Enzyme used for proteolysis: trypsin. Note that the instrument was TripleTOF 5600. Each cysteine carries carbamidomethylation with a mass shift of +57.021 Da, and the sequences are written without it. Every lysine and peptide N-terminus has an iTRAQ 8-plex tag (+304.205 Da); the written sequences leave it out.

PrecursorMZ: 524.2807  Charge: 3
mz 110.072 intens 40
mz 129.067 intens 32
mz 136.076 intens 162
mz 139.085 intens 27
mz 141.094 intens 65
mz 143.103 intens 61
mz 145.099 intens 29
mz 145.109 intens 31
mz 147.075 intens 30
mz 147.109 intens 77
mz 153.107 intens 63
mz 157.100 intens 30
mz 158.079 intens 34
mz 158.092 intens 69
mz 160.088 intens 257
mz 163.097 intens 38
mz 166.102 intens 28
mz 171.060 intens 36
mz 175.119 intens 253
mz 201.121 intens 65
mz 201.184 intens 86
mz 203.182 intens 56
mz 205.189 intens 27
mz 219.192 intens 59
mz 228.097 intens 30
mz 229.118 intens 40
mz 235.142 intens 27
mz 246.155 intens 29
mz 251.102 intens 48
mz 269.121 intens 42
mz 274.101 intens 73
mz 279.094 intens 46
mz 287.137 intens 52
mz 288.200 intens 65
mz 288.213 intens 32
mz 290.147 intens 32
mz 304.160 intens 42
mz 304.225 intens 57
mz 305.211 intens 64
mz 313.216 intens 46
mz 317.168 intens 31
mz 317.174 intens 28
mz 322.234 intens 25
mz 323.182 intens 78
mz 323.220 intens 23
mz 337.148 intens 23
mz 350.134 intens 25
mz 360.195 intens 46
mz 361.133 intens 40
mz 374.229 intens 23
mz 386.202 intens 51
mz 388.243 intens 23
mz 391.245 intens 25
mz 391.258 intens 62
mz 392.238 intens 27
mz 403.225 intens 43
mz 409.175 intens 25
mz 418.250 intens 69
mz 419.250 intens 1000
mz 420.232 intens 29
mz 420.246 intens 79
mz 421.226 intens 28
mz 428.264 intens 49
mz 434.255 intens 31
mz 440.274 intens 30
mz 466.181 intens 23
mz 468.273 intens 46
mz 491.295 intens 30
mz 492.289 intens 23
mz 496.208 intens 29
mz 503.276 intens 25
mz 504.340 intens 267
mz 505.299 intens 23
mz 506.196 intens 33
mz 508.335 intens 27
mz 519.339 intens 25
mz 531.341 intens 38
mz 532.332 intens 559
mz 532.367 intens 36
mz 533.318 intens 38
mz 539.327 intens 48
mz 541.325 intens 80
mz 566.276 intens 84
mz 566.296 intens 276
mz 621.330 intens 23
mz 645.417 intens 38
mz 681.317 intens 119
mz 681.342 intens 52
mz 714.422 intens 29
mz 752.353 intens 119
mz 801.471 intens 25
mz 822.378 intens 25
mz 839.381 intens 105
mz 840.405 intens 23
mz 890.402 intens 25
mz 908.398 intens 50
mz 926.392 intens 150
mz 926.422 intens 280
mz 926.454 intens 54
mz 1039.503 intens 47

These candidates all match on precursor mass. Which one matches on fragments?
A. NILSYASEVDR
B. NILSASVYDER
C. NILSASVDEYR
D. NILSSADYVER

The answer is D, NILSSADYVER. Match counts for b and y ions: 8 for A, 9 for B, 8 for C and 12 for D.

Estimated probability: 0.99
Ion assignments: {"136.076": "immonium Y", "158.092": "y1-NH3", "175.119": "y1", "201.121": "internal LS", "229.118": "internal VE", "251.102": "internal DY-CO", "274.101": "internal SAD", "279.094": "internal DY", "287.137": "y2-NH3", "304.160": "y2", "305.211": "cleaved tag", "350.134": "internal ADY", "361.133": "internal SSAD", "386.202": "y3-NH3", "391.258": "a1", "403.225": "y3", "419.250": "b1", "504.340": "a2", "532.332": "b2", "566.296": "y4", "645.417": "b3", "681.317": "y5", "752.353": "y6", "801.471": "b5-H2O", "822.378": "y7-NH3", "839.381": "y7", "908.398": "y8-H2O", "926.422": "y8", "1039.503": "y9"}